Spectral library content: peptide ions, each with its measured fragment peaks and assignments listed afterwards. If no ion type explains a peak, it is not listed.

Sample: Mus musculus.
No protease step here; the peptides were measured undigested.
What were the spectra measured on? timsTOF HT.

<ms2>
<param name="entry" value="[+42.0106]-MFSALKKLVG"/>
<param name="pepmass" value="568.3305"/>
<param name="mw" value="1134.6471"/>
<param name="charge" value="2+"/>
<mzs>481.808 815.536 728.503 657.468 544.392 408.161 848.468 306.145 390.149 962.609 961.546 416.294 472.800 288.134 270.181</mzs>
<intensities>100 100 57 54 40 30 30 19 18 17 16 15 14 12 12</intensities>
<ion>"y9 2+" "y8" "y7" "y6" "y5" "b3" "b7" "int FSA" "b3-H2O" "y9" "b8" "y4" "y9-H2O 2+" "int FSA-H2O" "y3-H2O"</ion>
</ms2>
Reliability: confident